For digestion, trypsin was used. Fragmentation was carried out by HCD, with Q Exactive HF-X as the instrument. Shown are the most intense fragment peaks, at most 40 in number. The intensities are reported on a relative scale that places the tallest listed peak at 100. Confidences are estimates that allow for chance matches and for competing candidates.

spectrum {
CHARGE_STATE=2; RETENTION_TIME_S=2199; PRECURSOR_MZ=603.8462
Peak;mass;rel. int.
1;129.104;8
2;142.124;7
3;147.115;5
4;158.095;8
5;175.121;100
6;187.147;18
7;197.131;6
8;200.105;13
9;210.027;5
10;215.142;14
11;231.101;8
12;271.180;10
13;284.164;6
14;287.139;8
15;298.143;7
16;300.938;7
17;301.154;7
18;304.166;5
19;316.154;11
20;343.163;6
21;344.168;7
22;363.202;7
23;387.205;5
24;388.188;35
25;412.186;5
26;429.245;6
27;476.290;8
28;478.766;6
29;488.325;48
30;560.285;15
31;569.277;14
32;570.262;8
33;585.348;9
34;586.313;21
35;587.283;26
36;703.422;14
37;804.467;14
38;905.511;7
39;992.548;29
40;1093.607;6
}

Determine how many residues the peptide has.
Residues: 11.

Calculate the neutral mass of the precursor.
1205.678 Da, where the mass equals 2 times (m/z − 1.00728).

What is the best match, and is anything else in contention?
  LTSTTVQLTSR (99%)

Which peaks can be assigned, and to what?
  158.095 y1-NH3
  175.121 y1
  187.147 a2
  197.131 b2-H2O
  215.142 b2
  284.164 b3-H2O
  363.202 y3
  476.290 y4
  703.422 y6
  804.467 y7
  905.511 y8
  992.548 y9
  1093.607 y10

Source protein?
Sodium:proton antiporter (KII88_07170, A0AB35G0U5, Leuconostoc gelidum), residues 261 to 271; the same sequence is also encoded elsewhere (other genes: 2).

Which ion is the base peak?
The ion observed at m/z 175.121 is y1. It represents the last residue (R), charge 1+.